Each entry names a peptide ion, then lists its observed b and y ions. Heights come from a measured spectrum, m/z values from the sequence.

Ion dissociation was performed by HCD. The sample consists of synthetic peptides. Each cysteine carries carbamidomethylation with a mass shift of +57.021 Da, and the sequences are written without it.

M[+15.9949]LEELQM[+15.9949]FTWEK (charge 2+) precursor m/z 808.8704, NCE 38
147.1128|0.280 y1
261.1267|1.000 b2
276.1554|0.330 y2
390.1693|0.720 b3
462.2347|0.590 y3
519.2119|0.190 b4
563.2824|0.530 y4
614.2894|0.010 y9(2+)
632.2960|0.040 b5
710.3508|0.330 y5
760.3546|0.040 b6
857.3862|0.140 y6
907.3900|0.020 b7
985.4448|0.080 y7
1098.5288|0.070 y8
1227.5714|0.050 y9
1356.6140|0.030 y10

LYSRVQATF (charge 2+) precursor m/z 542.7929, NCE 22
166.0863|0.690 y1
267.1339|0.670 y2
277.1547|0.350 b2
338.1711|0.200 y3
364.1867|0.030 b3
374.2110|0.050 b6(2+)
409.7296|0.180 b7(2+)
460.2534|0.760 b8(2+)
466.2296|0.070 y4
486.2509|0.030 y8(2+)
520.2878|0.070 b4
565.2980|0.020 y5
619.3562|0.140 b5
721.3992|0.050 y6
747.4148|0.610 b6
808.4312|1.000 y7
818.4519|0.890 b7
919.4996|0.780 b8
971.4945|0.180 y8

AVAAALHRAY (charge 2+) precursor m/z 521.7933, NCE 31
171.1128|1.000 b2
242.1499|0.840 b3
313.1870|0.480 b4
384.2242|0.350 b5
401.2219|0.660 y7(2+)
436.7405|0.970 y8(2+)
486.2747|0.690 y9(2+)
546.2783|0.860 y4
659.3624|0.830 y5
730.3995|0.960 y6
801.4366|0.980 y7
872.4737|0.960 y8

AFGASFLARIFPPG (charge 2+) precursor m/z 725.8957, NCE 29
173.0921|0.200 y2
219.1128|0.070 b2
270.1448|1.000 y3
276.1343|0.120 b3
347.1714|0.030 b4
417.2133|0.040 y4
434.2034|0.010 b5
461.2507|0.060 b9(2+)
517.7927|0.020 b10(2+)
639.8533|0.020 b12(2+)
686.3984|0.030 y6
757.4355|0.070 y7
870.5196|0.060 y8
921.4941|0.040 b9
1017.5880|0.060 y9
1034.5781|0.070 b10
1104.6200|0.100 y10
1175.6571|0.010 y11
1181.6466|0.420 b11
1232.6786|0.070 y12

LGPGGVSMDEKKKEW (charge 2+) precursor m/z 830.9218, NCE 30
205.0972|0.015 y1
325.1870|0.045 b4
334.1397|0.030 y2
382.2085|0.076 b5
462.2347|0.151 y3
481.2769|0.151 b6
590.3297|0.106 y4
664.3556|0.151 b13(2+)
668.8319|0.061 y11(2+)
697.3427|0.061 y12(2+)
699.3494|0.015 b8
718.4246|0.076 y5
728.8768|0.318 b14(2+)
745.8690|1.000 y13(2+)
774.3798|0.530 y14(2+)
814.3763|0.045 b9
847.4672|0.121 y6
943.4189|0.015 b10
962.4942|0.061 y7
1071.5139|0.030 b11
1093.5347|0.045 y8
1180.5667|0.242 y9
1199.6089|0.061 b12
1279.6351|0.030 y10
1327.7039|0.045 b13
1336.6566|0.045 y11
1393.6780|0.030 y12

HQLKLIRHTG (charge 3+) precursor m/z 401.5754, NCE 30
177.0870|0.520 y2
266.1248|1.000 b2
310.6976|0.240 b5(2+)
314.1459|0.200 y3
348.7112|0.240 y6(2+)
367.2396|0.420 b6(2+)
379.2088|0.340 b3
412.7587|0.110 y7(2+)
445.2902|0.300 b7(2+)
469.3007|0.150 y8(2+)
470.2470|0.520 y4
507.3038|0.200 b4
513.8196|0.300 b8(2+)
533.3300|0.270 y9(2+)
583.3311|0.980 y5
696.4152|0.790 y6
824.5101|0.210 y7
889.5731|0.090 b7

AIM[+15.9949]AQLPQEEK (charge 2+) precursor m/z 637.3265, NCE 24
147.1128|0.060 y1
185.1284|0.200 b2
276.1554|0.080 y2
332.1638|0.500 b3
403.2010|0.150 b4
405.1980|0.060 y3
531.2595|0.240 b5
533.2566|0.030 y4
545.2659|0.860 y9(2+)
601.8079|0.080 y10(2+)
630.3093|1.000 y5
644.3436|0.330 b6
743.3934|0.440 y6
869.4550|0.010 b8
871.4520|0.240 y7
942.4891|0.500 y8
998.4976|0.020 b9
1089.5245|0.240 y9
1127.5402|0.010 b10

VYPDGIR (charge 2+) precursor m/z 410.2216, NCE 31
175.1190|0.110 y1
263.1390|0.060 b2
279.1557|0.330 y5(2+)
345.2245|0.600 y3
360.6874|0.020 y6(2+)
460.2514|0.290 y4
557.3042|1.000 y5
720.3675|0.050 y6

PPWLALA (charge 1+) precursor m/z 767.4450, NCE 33
195.1128|0.110 b2
274.1761|0.040 y3
381.1921|0.750 b3
494.2762|0.980 b4
565.3133|1.000 b5
573.3395|0.050 y5
670.3923|0.170 y6
678.3973|0.510 b6

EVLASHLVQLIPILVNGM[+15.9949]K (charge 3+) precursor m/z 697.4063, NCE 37
147.1128|0.101 y1
229.1183|0.279 b2
294.1482|0.051 y2
342.2024|0.063 b3
351.1697|0.165 y3
375.7109|0.051 b7(2+)
413.2395|0.038 b4
425.2451|0.038 b8(2+)
444.2546|0.177 y8(2+)
465.2126|0.304 y4
489.2744|0.076 b9(2+)
564.2810|0.240 y5
621.3679|0.139 y11(2+)
637.3304|0.329 b6
677.3651|0.481 y6
727.4442|0.051 y13(2+)
750.4145|0.595 b7
790.4492|0.139 y7
849.4828|0.595 b8
887.5019|0.987 y8
977.5414|1.000 b9
1000.5859|0.051 y9
1090.6255|0.633 b10

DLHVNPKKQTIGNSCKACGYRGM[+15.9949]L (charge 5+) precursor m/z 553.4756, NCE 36
132.1019|0.330 y1
229.1183|0.190 b2
290.1479|0.030 b5(2+)
336.1588|0.020 y3
366.1772|1.000 b3
387.8840|0.070 b10(3+)
425.5787|0.020 b11(3+)
444.5858|0.020 b12(3+)
465.2456|0.340 b4
466.7693|0.060 b8(2+)
492.2599|0.120 y4
511.6108|0.050 b14(3+)
530.7985|0.140 b9(2+)
536.2573|0.190 y9(2+)
579.2885|0.380 b5
581.3224|0.250 b10(2+)
616.2726|0.160 y10(2+)
631.3317|0.040 b17(3+)
637.8644|0.090 b11(2+)
655.3232|0.080 y5
659.7887|0.220 y11(2+)
666.3751|0.040 b12(2+)
676.3413|0.060 b6
712.3447|0.200 y6
716.8101|0.140 y12(2+)
745.3209|0.550 y13(2+)
801.8629|0.040 y14(2+)
804.4363|0.030 b7
872.3753|0.180 y7
943.4124|0.240 y8
1071.5074|0.050 y9

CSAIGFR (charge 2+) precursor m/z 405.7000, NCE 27
175.1190|0.110 y1
246.6501|0.020 y4(2+)
248.0699|0.210 b2
319.1071|0.330 b3
322.1874|0.050 y2
379.2088|0.840 y3
492.2929|0.600 y4
563.3300|1.000 y5
650.3621|0.570 y6